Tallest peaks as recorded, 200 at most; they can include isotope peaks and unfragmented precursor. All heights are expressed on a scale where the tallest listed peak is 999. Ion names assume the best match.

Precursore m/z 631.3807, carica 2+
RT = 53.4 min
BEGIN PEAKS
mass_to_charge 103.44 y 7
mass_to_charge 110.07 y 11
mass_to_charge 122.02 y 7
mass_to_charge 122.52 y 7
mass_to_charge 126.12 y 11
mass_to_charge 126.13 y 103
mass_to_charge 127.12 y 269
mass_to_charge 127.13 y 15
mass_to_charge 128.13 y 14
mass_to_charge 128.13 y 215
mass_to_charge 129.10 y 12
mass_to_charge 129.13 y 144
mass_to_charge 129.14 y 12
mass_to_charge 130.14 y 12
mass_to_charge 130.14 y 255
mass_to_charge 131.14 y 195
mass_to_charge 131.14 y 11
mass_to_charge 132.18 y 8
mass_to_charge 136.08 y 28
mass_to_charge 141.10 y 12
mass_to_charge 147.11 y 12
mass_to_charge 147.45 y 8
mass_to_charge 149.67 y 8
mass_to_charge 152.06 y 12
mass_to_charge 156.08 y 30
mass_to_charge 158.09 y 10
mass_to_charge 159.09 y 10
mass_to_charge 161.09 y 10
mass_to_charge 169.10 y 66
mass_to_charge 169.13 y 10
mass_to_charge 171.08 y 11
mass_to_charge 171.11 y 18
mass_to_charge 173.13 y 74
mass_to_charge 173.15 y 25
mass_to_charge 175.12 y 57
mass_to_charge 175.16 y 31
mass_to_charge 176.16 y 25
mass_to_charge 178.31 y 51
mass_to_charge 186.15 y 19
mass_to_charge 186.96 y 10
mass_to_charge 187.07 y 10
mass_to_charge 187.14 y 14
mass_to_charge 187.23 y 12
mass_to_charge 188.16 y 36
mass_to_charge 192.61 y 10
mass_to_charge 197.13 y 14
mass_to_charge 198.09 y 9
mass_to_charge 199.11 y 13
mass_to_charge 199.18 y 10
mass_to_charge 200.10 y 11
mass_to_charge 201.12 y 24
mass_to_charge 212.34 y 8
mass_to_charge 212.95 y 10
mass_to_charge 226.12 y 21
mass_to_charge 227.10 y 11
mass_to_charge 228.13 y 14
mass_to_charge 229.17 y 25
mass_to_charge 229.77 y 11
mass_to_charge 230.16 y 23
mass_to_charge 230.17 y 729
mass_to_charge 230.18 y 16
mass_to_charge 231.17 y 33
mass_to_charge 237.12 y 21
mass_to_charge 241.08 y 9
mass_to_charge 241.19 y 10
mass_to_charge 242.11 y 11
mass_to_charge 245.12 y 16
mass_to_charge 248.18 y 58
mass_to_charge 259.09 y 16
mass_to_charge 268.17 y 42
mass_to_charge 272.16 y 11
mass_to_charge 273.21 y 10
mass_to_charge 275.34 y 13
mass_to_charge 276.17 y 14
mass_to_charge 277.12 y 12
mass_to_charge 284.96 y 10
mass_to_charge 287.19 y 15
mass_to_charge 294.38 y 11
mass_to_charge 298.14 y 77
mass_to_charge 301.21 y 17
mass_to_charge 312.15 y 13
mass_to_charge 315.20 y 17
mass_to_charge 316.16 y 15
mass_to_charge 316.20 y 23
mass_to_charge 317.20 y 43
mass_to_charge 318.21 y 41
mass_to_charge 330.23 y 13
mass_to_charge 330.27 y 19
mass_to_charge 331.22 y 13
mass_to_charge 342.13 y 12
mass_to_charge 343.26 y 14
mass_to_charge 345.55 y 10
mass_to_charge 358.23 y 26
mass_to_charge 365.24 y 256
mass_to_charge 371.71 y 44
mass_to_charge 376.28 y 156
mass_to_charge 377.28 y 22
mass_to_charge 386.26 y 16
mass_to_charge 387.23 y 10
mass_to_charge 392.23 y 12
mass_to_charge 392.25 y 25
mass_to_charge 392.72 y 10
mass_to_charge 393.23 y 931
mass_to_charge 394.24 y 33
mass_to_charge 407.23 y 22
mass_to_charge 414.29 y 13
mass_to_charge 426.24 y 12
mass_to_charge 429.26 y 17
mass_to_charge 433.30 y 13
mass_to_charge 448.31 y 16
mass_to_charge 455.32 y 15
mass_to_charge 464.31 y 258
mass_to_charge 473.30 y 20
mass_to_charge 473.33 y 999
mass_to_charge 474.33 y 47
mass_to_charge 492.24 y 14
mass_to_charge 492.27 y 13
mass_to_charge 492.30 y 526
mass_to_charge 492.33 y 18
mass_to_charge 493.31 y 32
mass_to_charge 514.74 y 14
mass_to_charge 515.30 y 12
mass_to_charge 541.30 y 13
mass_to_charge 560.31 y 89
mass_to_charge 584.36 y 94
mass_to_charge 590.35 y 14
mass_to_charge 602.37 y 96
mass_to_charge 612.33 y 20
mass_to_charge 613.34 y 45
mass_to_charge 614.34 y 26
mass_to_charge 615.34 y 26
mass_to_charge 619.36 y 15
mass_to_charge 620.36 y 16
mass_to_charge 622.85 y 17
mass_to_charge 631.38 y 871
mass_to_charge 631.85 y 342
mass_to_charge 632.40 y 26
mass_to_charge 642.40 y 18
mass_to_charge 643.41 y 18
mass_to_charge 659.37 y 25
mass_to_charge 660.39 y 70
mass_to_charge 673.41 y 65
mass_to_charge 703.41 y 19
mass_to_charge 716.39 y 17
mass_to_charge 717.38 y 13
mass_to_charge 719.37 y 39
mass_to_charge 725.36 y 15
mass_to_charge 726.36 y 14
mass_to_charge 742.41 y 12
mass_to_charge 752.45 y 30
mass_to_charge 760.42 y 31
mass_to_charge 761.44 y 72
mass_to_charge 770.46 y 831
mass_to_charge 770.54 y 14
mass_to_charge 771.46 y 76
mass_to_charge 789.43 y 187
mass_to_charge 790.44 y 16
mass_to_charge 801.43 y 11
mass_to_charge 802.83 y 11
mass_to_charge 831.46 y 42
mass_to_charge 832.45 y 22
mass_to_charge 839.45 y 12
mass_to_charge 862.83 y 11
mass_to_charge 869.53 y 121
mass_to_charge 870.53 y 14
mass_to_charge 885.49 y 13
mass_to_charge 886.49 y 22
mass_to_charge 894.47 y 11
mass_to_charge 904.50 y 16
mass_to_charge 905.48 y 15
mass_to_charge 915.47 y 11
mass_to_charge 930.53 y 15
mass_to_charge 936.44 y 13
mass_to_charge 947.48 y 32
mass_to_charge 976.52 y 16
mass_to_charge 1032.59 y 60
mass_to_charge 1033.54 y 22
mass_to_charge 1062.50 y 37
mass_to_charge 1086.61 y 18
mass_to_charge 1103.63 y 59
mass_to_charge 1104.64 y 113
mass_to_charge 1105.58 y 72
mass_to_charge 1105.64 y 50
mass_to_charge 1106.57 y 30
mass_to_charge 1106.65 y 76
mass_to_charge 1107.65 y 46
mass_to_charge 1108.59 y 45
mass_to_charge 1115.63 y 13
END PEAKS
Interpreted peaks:
126.12 → reporter ion
126.13 → reporter ion
127.12 → reporter ion
127.13 → reporter ion
128.13 → reporter ion
128.13 → reporter ion
129.13 → reporter ion
129.14 → reporter ion
130.14 → reporter ion
130.14 → reporter ion
131.14 → reporter ion
131.14 → reporter ion
136.08 → Imm-Y
141.10 → internal PA-CO
169.10 → internal PA
169.13 → internal VP-CO
197.13 → internal VP
199.11 → internal EP-CO
227.10 → internal EP
230.17 → intact tag
231.17 → intact tag iso1
268.17 → internal VPA
298.14 → internal PAE
365.24 → a1
376.28 → y1
377.28 → y1 iso1
393.23 → b1
394.24 → b1 iso1
455.32 → y2-H2O
464.31 → a2
473.33 → y2
474.33 → y2 iso1
492.30 → b2
493.31 → b2 iso1
584.36 → y3-H2O
602.37 → y3
631.38 → precursor++
632.40 → a4
660.39 → b4
673.41 → y4
752.45 → y5-H2O
761.44 → a5
770.46 → y5
771.46 → y5 iso1
789.43 → b5
790.44 → b5 iso1
869.53 → y6
870.53 → y6 iso1
886.49 → b6
Possible identities:
- [TMT6plex]-YVPAEPK[TMT6plex], 99%
Modifications: a TMT 6/10/11-plex tag on the N-terminus and a TMT 6/10/11-plex tag on K7
Formula: C54[13C]8H98N10[15N]2O15
Calculated monoisotopic mass: 1260.7484 Da
Intensity explained: 71%
Cleavages seen: 6 of 6
Protein: Large ribosomal subunit protein uL30 (Rpl7, P14148)
Organism: Mus musculus
Precursor neutral mass: 1260.747 Da
Cleavage: one end was not made by the enzyme
Stretches of unproven order: none

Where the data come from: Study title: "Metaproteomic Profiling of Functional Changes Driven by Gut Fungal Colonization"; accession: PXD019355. Sample origin: Mus musculus. Cleavage enzyme: trypsin. The instrument in this experiment was Orbitrap Fusion Lumos; ions were fragmented by HCD.